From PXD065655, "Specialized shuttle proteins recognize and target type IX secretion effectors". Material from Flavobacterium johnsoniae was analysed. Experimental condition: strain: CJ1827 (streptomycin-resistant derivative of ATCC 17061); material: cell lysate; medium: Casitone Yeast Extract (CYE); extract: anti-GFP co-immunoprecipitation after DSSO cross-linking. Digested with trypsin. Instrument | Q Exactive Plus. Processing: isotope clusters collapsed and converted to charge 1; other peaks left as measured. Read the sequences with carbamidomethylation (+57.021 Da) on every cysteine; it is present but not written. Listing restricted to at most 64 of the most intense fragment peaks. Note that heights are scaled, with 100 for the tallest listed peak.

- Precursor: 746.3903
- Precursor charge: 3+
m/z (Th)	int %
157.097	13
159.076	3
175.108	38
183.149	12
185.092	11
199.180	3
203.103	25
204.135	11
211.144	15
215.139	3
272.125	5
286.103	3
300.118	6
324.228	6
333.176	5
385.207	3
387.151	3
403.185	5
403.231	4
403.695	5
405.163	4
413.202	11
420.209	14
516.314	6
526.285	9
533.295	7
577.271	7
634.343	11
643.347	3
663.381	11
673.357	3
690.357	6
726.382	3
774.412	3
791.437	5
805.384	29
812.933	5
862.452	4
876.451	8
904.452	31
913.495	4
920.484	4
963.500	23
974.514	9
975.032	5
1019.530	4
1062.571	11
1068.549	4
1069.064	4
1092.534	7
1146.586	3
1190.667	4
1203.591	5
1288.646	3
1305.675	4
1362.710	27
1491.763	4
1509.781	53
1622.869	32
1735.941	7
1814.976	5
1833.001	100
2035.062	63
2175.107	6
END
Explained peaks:
204.135 → y2
333.176 → y3
420.209 → y4
533.295 → y5
634.343 → y6
862.452 → y8
963.500 → y9
1062.571 → y10
1190.667 → y11
1305.675 → y12
1362.710 → y13
1509.781 → y14
1622.869 → y15
1735.941 → y16
1833.001 → y17
974.514 → y18^2
2035.062 → y19
1068.549 → y20^2
203.103 → b2
405.163 → b4
403.185 → y4-17
1288.646 → y12-17
1491.763 → y14-18
1814.976 → y17-18
185.092 → b2-18
272.125 → b3-18
387.151 → b4-18
175.108 → a2
183.149 → internal PI-28
211.144 → internal PI
215.139 → internal LT
300.118 → internal SDP
324.228 → internal PII
413.202 → internal SDPI
643.347 → internal PIIFGD
Peptide call: TTSDPIIFGDKVTDLTLSEGK, probability 0.99
Modified residues: none | Formula: C98H161N23O36 | Monoisotopic mass: 2236.1475 Da | Intensity explained: 73% | Backbone bonds with an ion: 18 of 20 | From protein: Hypothetical lipoprotein (Fjoh_0405, A5FMX3) | Protein's organism: Flavobacterium johnsoniae | Precursor neutral mass: 2236.149 Da | Order not fixed by the main ion series: D14-L15, G20-K21